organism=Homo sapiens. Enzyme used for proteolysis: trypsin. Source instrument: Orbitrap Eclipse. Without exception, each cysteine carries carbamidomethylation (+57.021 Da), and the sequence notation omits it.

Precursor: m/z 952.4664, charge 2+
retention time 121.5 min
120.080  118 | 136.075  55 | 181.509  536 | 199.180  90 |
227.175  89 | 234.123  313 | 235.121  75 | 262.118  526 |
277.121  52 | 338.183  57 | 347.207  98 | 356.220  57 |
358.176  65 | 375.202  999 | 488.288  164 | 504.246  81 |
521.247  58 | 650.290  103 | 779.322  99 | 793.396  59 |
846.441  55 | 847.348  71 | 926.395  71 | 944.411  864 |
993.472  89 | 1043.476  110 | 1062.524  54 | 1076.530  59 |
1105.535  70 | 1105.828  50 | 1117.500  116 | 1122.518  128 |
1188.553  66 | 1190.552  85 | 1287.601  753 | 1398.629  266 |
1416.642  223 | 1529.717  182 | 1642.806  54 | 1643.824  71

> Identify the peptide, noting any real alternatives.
{"NFLIEPFVPHSQAEEF": 0.99}

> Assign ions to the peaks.
immonium F	120.08
int(LI-CO)	199.18
int(LI)	227.18
a2	234.12
int(PH)	235.12
b2	262.12
y2-H2O	277.12
a3	347.21
int(LIE)	356.22
b3-NH3	358.18
b3	375.20
b4	488.29
int(PHSQA)	521.25
int(PHSQAE)	650.29
y7	847.35
y8-H2O	926.40
y8	944.41
y9	1043.48
y10	1190.55
y11	1287.60
y12-H2O	1398.63
y12	1416.64
y13	1529.72
y14	1642.81

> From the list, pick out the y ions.
y7, y8, y9, y10, y11, y12, y13 and y14.

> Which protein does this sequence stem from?
ATP-citrate synthase (ACLY, P53396), residues 104 to 119.